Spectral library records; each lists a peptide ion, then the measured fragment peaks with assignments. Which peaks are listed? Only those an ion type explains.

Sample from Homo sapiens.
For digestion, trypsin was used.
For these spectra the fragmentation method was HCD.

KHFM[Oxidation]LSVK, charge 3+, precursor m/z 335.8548
110.071/23 [H immonium]
120.081/52 [F immonium]
129.102/68 [y(1)-H2O]
130.086/63 [y(1)-NH3]
147.112/87 [y(1)]
159.112/23 [internal SV-CO]
187.107/8 [internal SV]
246.181/33 [y(2)]
249.134/100 [b(2)-NH3]
266.162/16 [b(2)]
272.123/13 [b(4)-NH3++]
285.133/13 [internal HF]
314.523/8 [precursor-CH4SO+++]
330.180/17 [precursor-NH3+++]
333.212/88 [y(3)]
396.203/52 [b(3)-NH3]
413.229/13 [b(3)]
446.296/52 [y(4)]
529.334/11 [y(5)-CH4SO]
543.237/36 [b(4)-NH3]
560.264/8 [b(4)]
593.327/12 [y(5)]
Posterior probability: 99%

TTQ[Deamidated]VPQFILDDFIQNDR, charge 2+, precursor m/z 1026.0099
185.092/19 [b(2)-H2O]
198.124/3 [internal PQ-CO]
201.123/3 [internal Q[Deamidated]V-CO]
203.103/9 [b(2)]
226.119/25 [internal PQ]
229.118/4 [internal Q[Deamidated]V]
314.135/47 [b(3)-H2O]
330.164/3 [internal TQ[Deamidated]V]
332.145/42 [b(3)]
373.187/22 [internal PQF]
403.219/10 [a(4)]
404.186/6 [y(3)]
413.204/8 [b(4)-H2O]
431.214/13 [b(4)]
486.272/13 [internal PQFI]
532.247/14 [y(4)]
599.359/4 [internal PQFIL]
645.330/6 [y(5)]
714.379/5 [internal PQFILD]
792.399/16 [y(6)]
802.389/8 [y(13)-NH3++]
810.904/47 [y(13)++]
860.440/5 [y(14)++]
907.426/21 [y(7)]
916.471/3 [b(8)]
1022.453/26 [y(8)]
1135.538/39 [y(9)]
1248.619/27 [y(10)]
1395.692/27 [y(11)]
1506.729/3 [y(12)-NH3]
1523.759/4 [y(12)]
1620.804/100 [y(13)]
Posterior probability: 99%

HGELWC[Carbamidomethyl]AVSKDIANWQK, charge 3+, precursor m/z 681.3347
101.072/18 [Q immonium]
102.055/16 [E immonium]
110.072/81 [H immonium]
129.103/100 [y(1)-H2O]
130.087/16 [y(1)-NH3]
133.043/16 [C(cam) immonium]
147.113/24 [y(1)]
159.092/50 [W immonium]
195.089/17 [b(2)]
258.144/17 [y(2)-NH3]
324.129/12 [b(3)]
437.215/16 [b(4)]
623.295/11 [b(5)]
646.336/10 [y(5)]
783.325/13 [b(6)]
854.359/19 [b(7)]
874.441/12 [y(7)]
953.428/12 [b(8)]
1089.571/11 [y(9)]
Posterior probability: 99%

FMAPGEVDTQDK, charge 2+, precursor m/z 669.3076
120.081/38 [F immonium]
129.103/35 [y(1)-H2O]
130.087/11 [y(1)-NH3]
147.113/28 [y(1)]
155.082/12 [internal PG]
251.122/100 [a(2)]
279.117/93 [b(2)]
284.124/14 [internal PGE]
350.154/13 [b(3)]
383.192/12 [internal PGEV]
491.247/23 [y(4)]
606.273/17 [y(5)]
891.406/40 [y(8)]
988.457/96 [y(9)]
1059.498/27 [y(10)]
Posterior probability: 99%